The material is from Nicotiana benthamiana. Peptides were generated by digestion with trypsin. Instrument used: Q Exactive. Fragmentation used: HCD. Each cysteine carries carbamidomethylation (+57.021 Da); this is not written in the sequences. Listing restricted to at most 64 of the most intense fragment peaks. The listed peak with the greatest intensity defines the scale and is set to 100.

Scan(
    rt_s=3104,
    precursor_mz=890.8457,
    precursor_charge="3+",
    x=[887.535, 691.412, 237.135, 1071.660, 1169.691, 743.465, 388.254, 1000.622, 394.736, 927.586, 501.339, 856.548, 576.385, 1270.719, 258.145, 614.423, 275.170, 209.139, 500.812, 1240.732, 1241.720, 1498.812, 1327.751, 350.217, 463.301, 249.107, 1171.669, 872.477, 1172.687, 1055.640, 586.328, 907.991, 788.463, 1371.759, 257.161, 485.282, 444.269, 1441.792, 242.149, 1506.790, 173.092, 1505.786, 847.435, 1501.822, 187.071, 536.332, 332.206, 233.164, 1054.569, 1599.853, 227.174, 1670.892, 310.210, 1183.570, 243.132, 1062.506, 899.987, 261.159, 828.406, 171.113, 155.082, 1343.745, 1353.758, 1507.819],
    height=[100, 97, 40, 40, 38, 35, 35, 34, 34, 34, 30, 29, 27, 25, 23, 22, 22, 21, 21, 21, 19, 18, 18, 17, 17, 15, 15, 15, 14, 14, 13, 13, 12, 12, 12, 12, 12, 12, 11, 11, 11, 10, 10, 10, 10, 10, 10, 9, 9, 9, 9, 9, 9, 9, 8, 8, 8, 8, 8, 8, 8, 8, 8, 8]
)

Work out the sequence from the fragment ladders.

The precursor has m/z 890.8457 and charge 3+, which gives a neutral mass of 2669.515 Da.

Stepping through the y ions from the C-terminus, beginning from water plus a proton (19.018):
y2 275.170: +256.152 = tentatively K + Q, order unknown
y3 388.254: +113.084 = L/I
y4 501.339: +113.085 = L/I
y5 614.423: +113.084 = L/I
y6 743.465: +129.042 = E
y7 856.548: +113.083 = L/I
y8 927.586: +71.038 = A
y9 1055.640: +128.054 = Q
y10 1169.691: +114.051 = N
y11 1240.732: +71.041 = A
y12 1327.751: +87.019 = S
y13 1441.792: +114.041 = N
y14 1498.812: +57.020 = G
y15 1599.853: +101.041 = T
y16 1670.892: +71.039 = A
Subtracting the last y ion from MH+: 999.63 = a stretch that the mass alone does not identify

For the b series, read from the N-terminus and start from a proton (1.007):
b2 237.135: +236.128 = tentatively H + V, order unknown
b3 350.217: +113.082 = L/I
b4 463.301: +113.084 = L/I
b5 576.385: +113.084 = L/I
b6 691.412: +115.027 = D
b7 788.463: +97.051 = P
b8 887.535: +99.072 = V
b9 1000.622: +113.087 = L/I
b10 1071.660: +71.038 = A
b? 1501.822: +430.162 = a stretch that the mass alone does not identify

The steps fix {236.128}LLLDPVLATGNSANQALELLL{256.152}, where a mass stands for residues that they leave open. Any L could be I.

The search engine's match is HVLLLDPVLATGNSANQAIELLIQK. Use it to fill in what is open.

236.128 Da is HV, whose residues add up to 236.127.
256.152 Da is QK, whose residues add up to 256.154.
Whole peptide: calculated 2669.512 Da, measured 2669.515.

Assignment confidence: firm
Fragment ions:
ion	m/z
int(AT-H2O)	155.082
int(AT)	173.092
a(2)	209.139
int(LL)	227.174
b(2)	237.135
int(IQ)	242.149
int(IE)	243.132
y(2)-H2O	257.161
y(2)-NH3	258.145
y(2)	275.170
int(PVL)	310.210
b(3)-H2O	332.206
b(3)	350.217
y(3)	388.254
b(7)^2+	394.736
b(8)^2+	444.269
b(4)	463.301
b(9)^2+	500.812
y(4)	501.339
b(10)^2+	536.332
b(5)	576.385
y(5)	614.423
b(6)	691.412
y(6)	743.465
b(7)	788.463
y(7)	856.548
b(17)^2+	872.477
b(8)	887.535
b(18)^2+	907.991
y(8)	927.586
b(9)	1000.622
y(9)	1055.640
b(10)	1071.660
y(10)	1169.691
b(11)	1172.687
y(11)	1240.732
y(12)	1327.751
b(13)	1343.745
y(13)	1441.792
y(14)	1498.812
b(15)	1501.822
y(15)	1599.853
y(16)	1670.892